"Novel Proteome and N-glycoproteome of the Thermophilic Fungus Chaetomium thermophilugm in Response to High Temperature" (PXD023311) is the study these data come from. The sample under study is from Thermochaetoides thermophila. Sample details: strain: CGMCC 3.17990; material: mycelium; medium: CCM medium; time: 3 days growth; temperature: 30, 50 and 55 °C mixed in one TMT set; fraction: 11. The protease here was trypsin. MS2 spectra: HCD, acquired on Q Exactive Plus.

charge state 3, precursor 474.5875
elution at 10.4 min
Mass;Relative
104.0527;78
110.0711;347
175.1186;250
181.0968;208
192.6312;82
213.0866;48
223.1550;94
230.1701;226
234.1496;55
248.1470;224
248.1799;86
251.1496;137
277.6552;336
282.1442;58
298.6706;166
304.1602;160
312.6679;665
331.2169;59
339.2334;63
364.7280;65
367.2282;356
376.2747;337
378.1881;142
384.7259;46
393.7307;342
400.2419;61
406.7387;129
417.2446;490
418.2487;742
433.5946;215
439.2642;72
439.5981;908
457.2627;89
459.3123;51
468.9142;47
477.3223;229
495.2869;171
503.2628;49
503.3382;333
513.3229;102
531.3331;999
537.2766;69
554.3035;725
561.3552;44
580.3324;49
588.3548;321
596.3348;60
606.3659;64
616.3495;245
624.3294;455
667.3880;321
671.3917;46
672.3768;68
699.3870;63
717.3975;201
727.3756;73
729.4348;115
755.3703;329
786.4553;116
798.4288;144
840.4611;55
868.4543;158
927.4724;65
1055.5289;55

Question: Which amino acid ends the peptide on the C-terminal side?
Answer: Arginine, R.

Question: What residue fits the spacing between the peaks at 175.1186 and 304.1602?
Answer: The peaks are 129.0416 apart, matching glutamate (E) with residue mass 129.0426.

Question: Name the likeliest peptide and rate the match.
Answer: (tmt)-HQEMLHIER
Probability correct: 99%

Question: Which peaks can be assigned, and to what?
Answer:
m/z 554.3035: y(4)
m/z 312.6679: b(3)++
m/z 417.2446: y(3)
m/z 624.3294: b(3)
m/z 367.2282: b(1)
m/z 110.0711: imm H
m/z 277.6552: y(4)++
m/z 755.3703: b(4)
m/z 667.3880: y(5)
m/z 175.1186: y(1)
m/z 230.1701: tag ion
m/z 248.1470: b(2)++
m/z 495.2869: b(2)
m/z 304.1602: y(2)
m/z 868.4543: b(5)
m/z 798.4288: y(6)
m/z 378.1881: b(4)++
m/z 251.1496: internal-LH
m/z 223.1550: internal-LH-CO
m/z 104.0527: imm M
m/z 727.3756: a(4)
m/z 537.2766: y(4)-NH3
m/z 927.4724: y(7)
m/z 339.2334: a(1)
m/z 596.3348: a(3)
m/z 1055.5289: y(8)
m/z 840.4611: a(5)
m/z 503.2628: b(6)++
m/z 468.9142: p-NH3+++

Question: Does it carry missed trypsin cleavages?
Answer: None.

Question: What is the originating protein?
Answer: t-SNARE coiled-coil homology domain-containing protein (CTHT_0048070, G0SAW9, Chaetomium thermophilum), residues 232 to 240.

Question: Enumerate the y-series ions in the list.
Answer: y1, y2, y3, y4, y5, y6, y7 and y8.

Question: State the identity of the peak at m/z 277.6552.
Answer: m/z 277.6552 = y(4)++; the last 4 residues (HIER), charge 2+.